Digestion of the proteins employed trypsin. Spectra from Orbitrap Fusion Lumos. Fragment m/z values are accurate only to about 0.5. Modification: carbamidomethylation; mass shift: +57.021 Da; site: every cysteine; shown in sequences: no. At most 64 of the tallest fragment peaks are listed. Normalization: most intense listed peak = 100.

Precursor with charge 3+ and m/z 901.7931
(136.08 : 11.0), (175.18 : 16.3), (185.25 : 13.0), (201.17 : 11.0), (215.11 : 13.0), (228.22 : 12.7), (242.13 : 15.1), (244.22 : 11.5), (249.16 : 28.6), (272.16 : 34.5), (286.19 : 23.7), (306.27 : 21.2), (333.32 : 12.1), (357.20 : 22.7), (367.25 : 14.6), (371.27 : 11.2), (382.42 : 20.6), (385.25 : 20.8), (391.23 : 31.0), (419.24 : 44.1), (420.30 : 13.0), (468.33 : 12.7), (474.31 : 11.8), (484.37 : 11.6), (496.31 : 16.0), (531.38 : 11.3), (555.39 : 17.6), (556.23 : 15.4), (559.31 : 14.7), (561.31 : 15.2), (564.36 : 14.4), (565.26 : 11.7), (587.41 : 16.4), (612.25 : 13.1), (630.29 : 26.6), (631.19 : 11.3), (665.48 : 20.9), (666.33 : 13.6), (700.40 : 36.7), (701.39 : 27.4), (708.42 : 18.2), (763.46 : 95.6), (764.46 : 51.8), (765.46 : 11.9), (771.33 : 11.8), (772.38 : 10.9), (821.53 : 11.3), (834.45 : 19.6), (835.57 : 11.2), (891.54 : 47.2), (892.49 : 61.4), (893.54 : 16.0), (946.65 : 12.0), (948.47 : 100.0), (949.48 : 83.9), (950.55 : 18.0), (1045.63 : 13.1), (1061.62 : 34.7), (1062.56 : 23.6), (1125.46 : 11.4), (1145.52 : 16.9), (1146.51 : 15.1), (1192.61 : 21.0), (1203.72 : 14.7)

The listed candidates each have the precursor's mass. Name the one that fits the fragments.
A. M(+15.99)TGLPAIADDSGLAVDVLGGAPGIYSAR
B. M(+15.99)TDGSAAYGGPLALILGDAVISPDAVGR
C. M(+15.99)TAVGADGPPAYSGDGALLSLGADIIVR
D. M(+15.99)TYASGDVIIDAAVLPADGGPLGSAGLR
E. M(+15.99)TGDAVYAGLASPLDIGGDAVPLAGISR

A
Compare the matched b and y ions: 19 for A, 4 for B, 4 for C, 4 for D and 4 for E.

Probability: 0.99
Peak identities: 175.18 -> y1, 333.32 -> y3, 496.31 -> y4, 763.46 -> y7, 382.42 -> y7(2+), 834.45 -> y8, 891.54 -> y9, 948.47 -> y10, 1061.62 -> y11, 531.38 -> y11(2+), 249.16 -> b2, 306.27 -> b3, 419.24 -> b4, 587.41 -> b6, 700.40 -> b7, 1145.52 -> b12, 665.48 -> b14(2+), 228.22 -> y2-H2O, 391.23 -> a4, 559.31 -> a6, 136.08 -> Imm-Y, 420.30 -> b4 iso1, 764.46 -> y7 iso1, 835.57 -> y8 iso1, 1062.56 -> y11 iso1, 1146.51 -> b12 iso1